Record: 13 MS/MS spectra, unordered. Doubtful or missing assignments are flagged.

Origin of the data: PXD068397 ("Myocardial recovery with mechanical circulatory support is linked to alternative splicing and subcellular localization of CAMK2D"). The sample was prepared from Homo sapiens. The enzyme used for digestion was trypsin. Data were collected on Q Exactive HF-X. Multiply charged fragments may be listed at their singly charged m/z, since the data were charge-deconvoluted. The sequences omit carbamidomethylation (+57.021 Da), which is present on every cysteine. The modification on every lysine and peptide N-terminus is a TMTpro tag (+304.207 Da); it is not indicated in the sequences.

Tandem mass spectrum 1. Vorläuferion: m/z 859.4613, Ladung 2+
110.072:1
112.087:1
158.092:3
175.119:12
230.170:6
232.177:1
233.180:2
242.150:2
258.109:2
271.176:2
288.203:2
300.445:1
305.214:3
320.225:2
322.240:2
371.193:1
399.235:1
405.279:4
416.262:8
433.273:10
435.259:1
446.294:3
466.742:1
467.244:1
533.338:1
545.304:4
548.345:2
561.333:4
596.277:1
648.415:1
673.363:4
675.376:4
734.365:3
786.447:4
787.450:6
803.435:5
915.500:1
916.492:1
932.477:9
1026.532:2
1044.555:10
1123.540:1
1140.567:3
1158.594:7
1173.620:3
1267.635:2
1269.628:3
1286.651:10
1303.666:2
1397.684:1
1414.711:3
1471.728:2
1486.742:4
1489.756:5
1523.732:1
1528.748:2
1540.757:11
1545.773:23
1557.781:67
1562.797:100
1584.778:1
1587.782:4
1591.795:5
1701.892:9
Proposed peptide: QQNQELQEQLR - 99%
Theoretical neutral mass: 1716.9080 Da | Mass error: +0.1 ppm | Explained intensity: 22% | Measured neutral mass: 1716.908 Da
Assigned peaks: 112.087 immonium R-NH3 | 158.092 y(1)-NH3 | 175.119 y(1) | 271.176 y(2)-NH3 | 288.203 y(2) | 305.214 whole tag | 371.193 int. QEL | 399.235 y(3)-NH3 | 405.279 a(1) | 416.262 y(3) | 433.273 b(1) | 533.338 a(2) | 545.304 y(4) | 561.333 b(2) | 673.363 y(5) | 675.376 b(3) | 786.447 y(6) | 803.435 b(4) | 932.477 b(5) | 1140.567 y(9)-NH3 | 1173.620 b(7) | 1267.635 y(10)-H2O

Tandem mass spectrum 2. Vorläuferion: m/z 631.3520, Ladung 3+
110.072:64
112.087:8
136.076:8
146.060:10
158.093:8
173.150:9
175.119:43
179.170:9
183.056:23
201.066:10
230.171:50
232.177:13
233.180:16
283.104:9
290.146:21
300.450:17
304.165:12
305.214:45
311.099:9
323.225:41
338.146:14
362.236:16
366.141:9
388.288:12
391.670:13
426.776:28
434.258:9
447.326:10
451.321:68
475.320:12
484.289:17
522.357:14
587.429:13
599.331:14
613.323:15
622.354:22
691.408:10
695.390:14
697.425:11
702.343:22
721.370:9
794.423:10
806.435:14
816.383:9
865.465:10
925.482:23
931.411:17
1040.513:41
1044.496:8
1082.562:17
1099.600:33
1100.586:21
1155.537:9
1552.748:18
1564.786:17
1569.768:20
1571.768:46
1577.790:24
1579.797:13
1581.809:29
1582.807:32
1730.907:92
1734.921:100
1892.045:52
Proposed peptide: KDTEDEDK - 75%
Measured neutral mass: 1891.034 Da
Assigned peaks: 305.214 whole tag | 426.776 b(2) 2+ | 451.321 y(1) | 599.331 b(5) 2+ | 695.390 y(3) | 721.370 b(7) 2+ | 1040.513 y(6) | 1155.537 y(7) | 1892.045 precursor

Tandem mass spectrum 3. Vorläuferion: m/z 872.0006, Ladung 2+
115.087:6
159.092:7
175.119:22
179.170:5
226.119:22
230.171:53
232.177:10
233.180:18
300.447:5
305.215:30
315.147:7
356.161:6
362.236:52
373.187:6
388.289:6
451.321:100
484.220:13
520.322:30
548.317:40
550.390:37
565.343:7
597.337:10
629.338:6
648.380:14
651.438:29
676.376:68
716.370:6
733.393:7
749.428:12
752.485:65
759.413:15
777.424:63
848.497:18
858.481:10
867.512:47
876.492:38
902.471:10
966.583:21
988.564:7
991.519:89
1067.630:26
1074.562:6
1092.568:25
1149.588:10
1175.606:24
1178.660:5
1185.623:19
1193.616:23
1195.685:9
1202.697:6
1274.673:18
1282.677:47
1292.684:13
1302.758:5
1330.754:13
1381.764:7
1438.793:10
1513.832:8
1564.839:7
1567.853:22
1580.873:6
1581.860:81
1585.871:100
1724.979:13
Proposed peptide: GWQTVDTTVK - 99%
Theoretical neutral mass: 1741.9860 Da | Mass error: +0.4 ppm | Explained intensity: 62% | Measured neutral mass: 1741.987 Da
Assigned peaks: 159.092 immonium W | 305.215 whole tag | 315.147 int. WQ | 362.236 b(1) | 451.321 y(1) | 520.322 a(2) | 548.317 b(2) | 550.390 y(2) | 648.380 a(3) | 651.438 y(3) | 676.376 b(3) | 749.428 a(4) | 752.485 y(4) | 759.413 b(4)-H2O | 777.424 b(4) | 848.497 a(5) | 858.481 b(5)-H2O | 867.512 y(5) | 876.492 b(5) | 966.583 y(6) | 991.519 b(6) | 1067.630 y(7) | 1074.562 b(7)-H2O | 1092.568 b(7) | 1175.606 b(8)-H2O | 1178.660 y(8)-NH3 | 1193.616 b(8) | 1195.685 y(8) | 1274.673 b(9)-H2O | 1292.684 b(9) | 1381.764 y(9)

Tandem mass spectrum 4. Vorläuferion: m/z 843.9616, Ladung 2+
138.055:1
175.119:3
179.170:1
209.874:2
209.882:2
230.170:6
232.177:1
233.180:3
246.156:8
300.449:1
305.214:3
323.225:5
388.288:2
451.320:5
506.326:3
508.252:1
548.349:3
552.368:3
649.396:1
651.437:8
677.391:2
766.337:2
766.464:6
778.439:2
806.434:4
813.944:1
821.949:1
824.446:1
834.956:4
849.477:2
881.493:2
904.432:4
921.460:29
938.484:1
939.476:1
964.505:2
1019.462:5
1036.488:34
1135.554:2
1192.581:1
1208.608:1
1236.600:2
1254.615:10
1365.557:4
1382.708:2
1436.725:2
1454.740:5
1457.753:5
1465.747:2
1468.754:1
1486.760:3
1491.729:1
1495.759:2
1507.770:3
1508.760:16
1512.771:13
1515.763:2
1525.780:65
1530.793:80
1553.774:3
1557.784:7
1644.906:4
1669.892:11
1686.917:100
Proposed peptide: SREEDDVTK - 99%
Theoretical neutral mass: 1685.9081 Da | Mass error: +0.3 ppm | Explained intensity: 43% | Measured neutral mass: 1685.909 Da
Assigned peaks: 305.214 whole tag | 451.320 y(1) | 548.349 b(2) | 552.368 y(2) | 649.396 a(3) | 651.437 y(3) | 677.391 b(3) | 766.464 y(4) | 778.439 a(4) | 806.434 b(4) | 834.956 precursor-H2O 2+ | 881.493 y(5) | 904.432 b(5)-NH3 | 921.460 b(5) | 1019.462 b(6)-NH3 | 1036.488 b(6) | 1135.554 b(7) | 1208.608 a(8) | 1236.600 b(8) | 1686.917 precursor

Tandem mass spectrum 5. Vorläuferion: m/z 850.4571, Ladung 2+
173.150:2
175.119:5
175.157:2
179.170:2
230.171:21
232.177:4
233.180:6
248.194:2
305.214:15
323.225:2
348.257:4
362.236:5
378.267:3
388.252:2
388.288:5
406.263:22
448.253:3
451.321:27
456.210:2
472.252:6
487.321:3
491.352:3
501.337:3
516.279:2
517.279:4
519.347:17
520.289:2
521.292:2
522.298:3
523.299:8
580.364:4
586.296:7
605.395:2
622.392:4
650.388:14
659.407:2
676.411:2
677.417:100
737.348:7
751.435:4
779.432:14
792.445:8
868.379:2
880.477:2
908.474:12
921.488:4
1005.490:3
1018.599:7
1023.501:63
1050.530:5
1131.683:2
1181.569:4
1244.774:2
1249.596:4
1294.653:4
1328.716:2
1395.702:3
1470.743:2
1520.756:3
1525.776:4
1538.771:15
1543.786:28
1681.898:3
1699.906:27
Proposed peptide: TLMEEDPEK - 99%
Theoretical neutral mass: 1698.8995 Da | Mass error: +0.1 ppm | Explained intensity: 66% | Measured neutral mass: 1698.900 Da
Assigned peaks: 305.214 whole tag | 378.267 a(1) | 406.263 b(1) | 451.321 y(1) | 491.352 a(2) | 501.337 b(2)-H2O | 519.347 b(2) | 580.364 y(2) | 622.392 a(3) | 650.388 b(3) | 659.407 y(3)-H2O | 677.417 y(3) | 751.435 a(4) | 779.432 b(4) | 792.445 y(4) | 880.477 a(5) | 908.474 b(5) | 921.488 y(5) | 1005.490 b(6)-H2O | 1023.501 b(6) | 1050.530 y(6) | 1181.569 y(7) | 1249.596 b(8) | 1294.653 y(8) | 1699.906 precursor

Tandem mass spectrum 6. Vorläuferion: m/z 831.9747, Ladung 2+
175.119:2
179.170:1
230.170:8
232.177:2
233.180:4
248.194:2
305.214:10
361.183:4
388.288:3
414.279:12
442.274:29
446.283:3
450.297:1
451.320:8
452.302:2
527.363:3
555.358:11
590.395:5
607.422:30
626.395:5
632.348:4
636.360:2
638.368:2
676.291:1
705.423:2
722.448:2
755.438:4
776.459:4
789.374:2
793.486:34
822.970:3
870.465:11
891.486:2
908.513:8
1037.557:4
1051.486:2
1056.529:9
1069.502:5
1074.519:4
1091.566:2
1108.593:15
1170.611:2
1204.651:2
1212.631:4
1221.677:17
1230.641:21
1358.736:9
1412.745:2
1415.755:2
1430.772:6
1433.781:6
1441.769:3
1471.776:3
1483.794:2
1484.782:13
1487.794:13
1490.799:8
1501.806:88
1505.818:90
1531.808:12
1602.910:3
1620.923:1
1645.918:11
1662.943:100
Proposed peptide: HIAEDADRK - 99%
Theoretical neutral mass: 1661.9346 Da | Mass error: +0.1 ppm | Explained intensity: 49% | Measured neutral mass: 1661.935 Da
Assigned peaks: 305.214 whole tag | 414.279 a(1) | 442.274 b(1) | 451.320 y(1) | 527.363 a(2) | 555.358 b(2) | 590.395 y(2)-NH3 | 607.422 y(2) | 626.395 b(3) | 705.423 y(3)-NH3 | 722.448 y(3) | 755.438 b(4) | 776.459 y(4)-NH3 | 793.486 y(4) | 822.970 precursor-H2O 2+ | 870.465 b(5) | 891.486 y(5)-NH3 | 908.513 y(5) | 1037.557 y(6) | 1056.529 b(7) | 1091.566 y(7)-NH3 | 1108.593 y(7) | 1204.651 y(8)-NH3 | 1212.631 b(8) | 1221.677 y(8) | 1662.943 precursor

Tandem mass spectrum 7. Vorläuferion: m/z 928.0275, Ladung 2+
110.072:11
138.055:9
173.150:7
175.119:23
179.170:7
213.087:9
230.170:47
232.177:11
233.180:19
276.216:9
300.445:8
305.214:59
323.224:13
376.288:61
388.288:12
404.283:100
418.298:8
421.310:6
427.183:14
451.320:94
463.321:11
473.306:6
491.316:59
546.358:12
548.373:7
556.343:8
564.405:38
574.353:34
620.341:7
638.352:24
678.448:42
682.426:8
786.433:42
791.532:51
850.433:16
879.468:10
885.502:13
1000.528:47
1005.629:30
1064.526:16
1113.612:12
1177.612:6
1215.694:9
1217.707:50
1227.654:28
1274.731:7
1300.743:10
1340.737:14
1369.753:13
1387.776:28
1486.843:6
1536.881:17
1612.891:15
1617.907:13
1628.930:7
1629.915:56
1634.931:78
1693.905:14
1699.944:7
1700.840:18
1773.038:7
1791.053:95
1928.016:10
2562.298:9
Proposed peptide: VSM[+15.9949]PDVDLNLK - 99%
Theoretical neutral mass: 1854.0418 Da | Mass error: -0.7 ppm | Explained intensity: 60% | Measured neutral mass: 1854.040 Da
Assigned peaks: 305.214 whole tag | 376.288 a(1) | 404.283 b(1) | 427.183 int. PDVD | 451.320 y(1) | 463.321 a(2) | 473.306 b(2)-H2O | 491.316 b(2) | 564.405 y(2) | 574.353 b(3)-CH4SO | 620.341 b(3)-H2O | 638.352 b(3) | 678.448 y(3) | 786.433 b(5)-CH4SO | 791.532 y(4) | 850.433 b(5) | 885.502 b(6)-CH4SO | 1000.528 b(7)-CH4SO | 1005.629 y(6) | 1064.526 b(7) | 1113.612 b(8)-CH4SO | 1177.612 b(8) | 1217.707 y(8) | 1227.654 b(9)-CH4SO | 1300.743 y(9)-CH4SO | 1340.737 b(10)-CH4SO | 1387.776 y(10)-CH4SO

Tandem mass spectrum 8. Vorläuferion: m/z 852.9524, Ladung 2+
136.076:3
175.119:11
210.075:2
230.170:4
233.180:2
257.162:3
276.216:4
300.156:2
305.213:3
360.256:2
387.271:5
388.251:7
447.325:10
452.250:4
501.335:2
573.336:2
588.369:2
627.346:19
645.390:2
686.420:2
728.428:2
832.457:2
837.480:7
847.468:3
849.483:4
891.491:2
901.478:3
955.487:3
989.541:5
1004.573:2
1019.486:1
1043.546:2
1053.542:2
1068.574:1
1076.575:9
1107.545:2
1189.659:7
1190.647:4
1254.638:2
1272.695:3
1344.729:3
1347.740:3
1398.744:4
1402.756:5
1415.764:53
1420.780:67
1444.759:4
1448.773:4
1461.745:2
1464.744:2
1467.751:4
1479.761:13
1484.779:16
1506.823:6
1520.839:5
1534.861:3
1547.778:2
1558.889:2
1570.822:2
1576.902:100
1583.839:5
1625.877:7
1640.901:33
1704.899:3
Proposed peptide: M[+15.9949]ISGM[+15.9949]YLGEIVR - 90%
Theoretical neutral mass: 1703.8911 Da | Mass error: -0.5 ppm | Explained intensity: 16% | Measured neutral mass: 1703.890 Da
Assigned peaks: 136.076 immonium Y | 175.119 y(1) | 257.162 y(2)-NH3 | 305.213 whole tag | 387.271 y(3) | 452.250 b(1) | 501.335 b(2)-CH4SO | 573.336 y(5) | 588.369 b(3)-CH4SO | 645.390 b(4)-CH4SO | 686.420 y(6) | 832.457 y(7)-NH3 | 849.483 y(7) | 955.487 b(6)-CH4SO | 989.541 y(9)-CH4SO | 1019.486 b(6) | 1053.542 y(9) | 1068.574 b(7)-CH4SO | 1076.575 y(10)-CH4SO | 1189.659 y(11)-CH4SO | 1254.638 b(9)-CH4SO | 1704.899 precursor

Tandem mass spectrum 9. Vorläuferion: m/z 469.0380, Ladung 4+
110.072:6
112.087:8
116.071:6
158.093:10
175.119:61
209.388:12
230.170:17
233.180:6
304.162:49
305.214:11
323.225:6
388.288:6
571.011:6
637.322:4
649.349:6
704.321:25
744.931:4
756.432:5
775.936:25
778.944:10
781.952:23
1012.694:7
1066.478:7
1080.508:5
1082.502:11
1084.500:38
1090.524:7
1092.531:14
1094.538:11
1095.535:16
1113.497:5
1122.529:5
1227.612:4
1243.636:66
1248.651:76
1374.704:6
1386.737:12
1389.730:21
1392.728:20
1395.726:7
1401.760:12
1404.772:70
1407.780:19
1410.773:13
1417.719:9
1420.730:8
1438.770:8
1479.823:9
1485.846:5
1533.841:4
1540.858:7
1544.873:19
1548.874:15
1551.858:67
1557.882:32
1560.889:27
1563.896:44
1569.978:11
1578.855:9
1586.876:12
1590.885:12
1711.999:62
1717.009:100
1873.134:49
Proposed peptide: KKPSSEER - 90%
Theoretical neutral mass: 1872.1250 Da | Mass error: -1.1 ppm | Explained intensity: 18% | Measured neutral mass: 1872.123 Da
Assigned peaks: 112.087 immonium R-NH3 | 158.093 y(1)-NH3 | 175.119 y(1) | 304.162 y(2) | 305.214 whole tag | 704.321 y(6) | 1569.978 b(6) | 1873.134 precursor

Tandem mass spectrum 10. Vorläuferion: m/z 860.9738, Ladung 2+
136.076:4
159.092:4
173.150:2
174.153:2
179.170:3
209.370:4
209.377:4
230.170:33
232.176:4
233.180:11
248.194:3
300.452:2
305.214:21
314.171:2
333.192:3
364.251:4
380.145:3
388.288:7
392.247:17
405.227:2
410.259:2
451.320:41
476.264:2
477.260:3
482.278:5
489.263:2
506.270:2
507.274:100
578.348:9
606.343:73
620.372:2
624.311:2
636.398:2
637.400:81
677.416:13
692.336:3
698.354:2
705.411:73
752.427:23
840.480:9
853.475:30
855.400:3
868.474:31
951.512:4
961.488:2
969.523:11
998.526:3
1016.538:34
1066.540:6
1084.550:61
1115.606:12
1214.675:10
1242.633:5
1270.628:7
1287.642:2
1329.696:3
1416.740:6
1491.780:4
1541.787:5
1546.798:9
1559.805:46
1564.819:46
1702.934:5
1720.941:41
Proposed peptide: SDVVYTDWK - 99%
Theoretical neutral mass: 1719.9329 Da | Mass error: +0.1 ppm | Explained intensity: 76% | Measured neutral mass: 1719.933 Da
Assigned peaks: 136.076 immonium Y | 159.092 immonium W | 305.214 whole tag | 314.171 int. DVV | 364.251 a(1) | 380.145 int. YTD | 392.247 b(1) | 451.320 y(1) | 489.263 b(2)-H2O | 507.274 b(2) | 578.348 a(3) | 606.343 b(3) | 620.372 y(2)-NH3 | 637.400 y(2) | 677.416 a(4) | 705.411 b(4) | 752.427 y(3) | 840.480 a(5) | 853.475 y(4) | 868.474 b(5) | 951.512 b(6)-H2O | 969.523 b(6) | 998.526 y(5)-H2O | 1016.538 y(5) | 1066.540 b(7)-H2O | 1084.550 b(7) | 1115.606 y(6) | 1214.675 y(7) | 1242.633 a(8) | 1270.628 b(8) | 1329.696 y(8) | 1720.941 precursor

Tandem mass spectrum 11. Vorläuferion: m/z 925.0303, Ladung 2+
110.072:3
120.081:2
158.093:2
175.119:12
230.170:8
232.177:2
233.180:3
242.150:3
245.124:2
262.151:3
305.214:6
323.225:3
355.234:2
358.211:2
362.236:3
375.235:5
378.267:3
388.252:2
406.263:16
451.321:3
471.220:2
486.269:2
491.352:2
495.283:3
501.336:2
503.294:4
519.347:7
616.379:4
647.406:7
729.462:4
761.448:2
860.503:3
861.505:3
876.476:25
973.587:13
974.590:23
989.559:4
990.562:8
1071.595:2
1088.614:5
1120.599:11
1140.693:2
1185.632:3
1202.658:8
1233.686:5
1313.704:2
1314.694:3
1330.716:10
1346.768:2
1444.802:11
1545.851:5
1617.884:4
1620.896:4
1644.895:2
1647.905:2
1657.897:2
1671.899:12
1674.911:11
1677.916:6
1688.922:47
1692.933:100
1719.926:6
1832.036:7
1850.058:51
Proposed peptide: TIQNDIMLLQLSR - 99%
Theoretical neutral mass: 1848.0464 Da | Mass error: -0.2 ppm | Explained intensity: 34% | Measured neutral mass: 1848.046 Da
Assigned peaks: 158.093 y(1)-NH3 | 175.119 y(1) | 245.124 y(2)-NH3 | 262.151 y(2) | 305.214 whole tag | 355.234 int. LLQ | 358.211 y(3)-NH3 | 375.235 y(3) | 378.267 a(1) | 406.263 b(1) | 471.220 int. IQND | 486.269 y(4)-NH3 | 491.352 a(2) | 501.336 b(2)-H2O | 503.294 y(4) | 519.347 b(2) | 616.379 y(5) | 647.406 b(3) | 729.462 y(6) | 761.448 b(4) | 860.503 y(7) | 876.476 b(5) | 973.587 y(8) | 989.559 b(6) | 1071.595 y(9)-NH3 | 1088.614 y(9) | 1120.599 b(7) | 1185.632 y(10)-NH3 | 1202.658 y(10) | 1233.686 b(8) | 1330.716 y(11) | 1346.768 b(9)

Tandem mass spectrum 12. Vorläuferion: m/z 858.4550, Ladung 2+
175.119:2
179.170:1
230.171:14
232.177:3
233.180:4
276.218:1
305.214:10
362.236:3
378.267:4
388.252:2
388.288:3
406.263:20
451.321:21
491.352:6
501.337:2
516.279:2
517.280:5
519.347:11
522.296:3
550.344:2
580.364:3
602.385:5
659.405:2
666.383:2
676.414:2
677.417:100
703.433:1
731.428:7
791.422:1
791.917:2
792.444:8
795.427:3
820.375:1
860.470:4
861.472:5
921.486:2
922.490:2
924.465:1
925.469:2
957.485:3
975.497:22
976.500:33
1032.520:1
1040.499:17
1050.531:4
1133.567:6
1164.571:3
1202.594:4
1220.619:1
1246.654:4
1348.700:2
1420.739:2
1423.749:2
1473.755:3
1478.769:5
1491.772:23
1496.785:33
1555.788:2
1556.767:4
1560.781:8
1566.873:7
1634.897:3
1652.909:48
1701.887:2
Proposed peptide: TLM[+15.9949]EEDPEK - 99%
Theoretical neutral mass: 1714.8944 Da | Mass error: +0.6 ppm | Explained intensity: 48% | Measured neutral mass: 1714.895 Da
Assigned peaks: 305.214 whole tag | 378.267 a(1) | 406.263 b(1) | 451.321 y(1) | 491.352 a(2) | 501.337 b(2)-H2O | 519.347 b(2) | 580.364 y(2) | 602.385 b(3)-CH4SO | 659.405 y(3)-H2O | 666.383 b(3) | 677.417 y(3) | 731.428 b(4)-CH4SO | 792.444 y(4) | 795.427 b(4) | 860.470 b(5)-CH4SO | 921.486 y(5) | 924.465 b(5) | 925.469 b(5) iso1 | 975.497 b(6)-CH4SO | 1032.520 y(6)-H2O | 1050.531 y(6) | 1133.567 y(7)-CH4SO | 1246.654 y(8)-CH4SO

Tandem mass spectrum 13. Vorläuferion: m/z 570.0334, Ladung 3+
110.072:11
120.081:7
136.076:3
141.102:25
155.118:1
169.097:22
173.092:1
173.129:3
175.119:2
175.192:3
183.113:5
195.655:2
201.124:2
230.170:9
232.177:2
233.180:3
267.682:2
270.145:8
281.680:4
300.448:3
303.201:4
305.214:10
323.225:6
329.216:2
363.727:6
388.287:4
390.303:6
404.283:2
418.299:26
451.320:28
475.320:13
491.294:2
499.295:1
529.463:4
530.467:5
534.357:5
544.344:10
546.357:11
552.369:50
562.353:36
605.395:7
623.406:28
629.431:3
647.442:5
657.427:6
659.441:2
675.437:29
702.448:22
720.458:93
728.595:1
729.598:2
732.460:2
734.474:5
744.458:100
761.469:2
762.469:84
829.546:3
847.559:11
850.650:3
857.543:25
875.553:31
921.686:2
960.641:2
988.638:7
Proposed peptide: LSGLLDLALGK - 25%
Measured neutral mass: 1707.078 Da
Assigned peaks: 305.214 whole tag | 390.303 a(1) | 418.299 b(1) | 451.320 y(1) | 534.357 a(3) | 544.344 b(3)-H2O | 562.353 b(3) | 647.442 a(4) | 657.427 b(4)-H2O | 675.437 b(4)